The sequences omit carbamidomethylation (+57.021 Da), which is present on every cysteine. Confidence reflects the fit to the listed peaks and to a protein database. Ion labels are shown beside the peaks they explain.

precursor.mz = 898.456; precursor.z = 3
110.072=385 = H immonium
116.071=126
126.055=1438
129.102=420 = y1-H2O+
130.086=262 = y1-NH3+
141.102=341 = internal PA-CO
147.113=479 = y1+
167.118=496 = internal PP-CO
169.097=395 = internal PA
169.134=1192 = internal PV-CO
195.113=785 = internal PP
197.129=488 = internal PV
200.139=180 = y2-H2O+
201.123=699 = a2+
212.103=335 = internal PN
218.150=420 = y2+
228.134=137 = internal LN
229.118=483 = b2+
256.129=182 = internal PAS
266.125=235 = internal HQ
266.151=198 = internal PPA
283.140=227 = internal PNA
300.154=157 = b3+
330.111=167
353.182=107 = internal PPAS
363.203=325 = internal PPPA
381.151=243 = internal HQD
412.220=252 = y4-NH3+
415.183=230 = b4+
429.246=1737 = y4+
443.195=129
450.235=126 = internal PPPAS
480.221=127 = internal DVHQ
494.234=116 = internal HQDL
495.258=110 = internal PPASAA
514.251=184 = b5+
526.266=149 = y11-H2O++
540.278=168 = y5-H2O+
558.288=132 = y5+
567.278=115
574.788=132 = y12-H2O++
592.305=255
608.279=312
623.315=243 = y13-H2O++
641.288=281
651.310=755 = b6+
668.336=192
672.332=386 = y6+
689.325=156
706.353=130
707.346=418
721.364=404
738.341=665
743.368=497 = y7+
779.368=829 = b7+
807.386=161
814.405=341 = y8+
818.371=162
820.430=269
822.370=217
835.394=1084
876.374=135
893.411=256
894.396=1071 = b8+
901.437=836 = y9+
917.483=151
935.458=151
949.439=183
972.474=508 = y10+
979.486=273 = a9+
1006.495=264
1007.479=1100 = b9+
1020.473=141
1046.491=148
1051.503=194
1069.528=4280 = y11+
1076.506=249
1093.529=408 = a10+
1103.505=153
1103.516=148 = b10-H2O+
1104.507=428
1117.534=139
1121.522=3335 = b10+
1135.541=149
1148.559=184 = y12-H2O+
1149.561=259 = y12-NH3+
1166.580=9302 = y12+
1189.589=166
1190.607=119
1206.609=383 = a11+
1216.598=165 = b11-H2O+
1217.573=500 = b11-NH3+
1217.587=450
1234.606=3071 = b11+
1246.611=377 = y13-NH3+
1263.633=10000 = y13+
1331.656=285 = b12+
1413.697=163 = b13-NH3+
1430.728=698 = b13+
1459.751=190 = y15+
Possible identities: {"DLADVHQDLNIPVPPPASAANEPNAK": "99%"}
Modifications: none
Calculated mass: 2692.3457 Da
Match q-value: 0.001
Protein: Proteasome activator complex subunit 3 isoform X1 (LOC118268860, A0A9R0D430)
Protein positions: 54-79
Observed mass: 2692.346 Da

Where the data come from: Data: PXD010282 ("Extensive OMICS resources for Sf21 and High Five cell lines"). Organisms in this study: Spodoptera frugiperda and Trichoplusia ni. Recorded for this sample: strain: Sf21; material: cells; extract: tryptic peptides, high pH reversed-phase prefractionated; method: MaxQuant Andromeda peak list, HCD FTMS. Cleavage enzyme: trypsin. Fragment peaks have been charge-reduced to 1+ wherever their charge could be determined.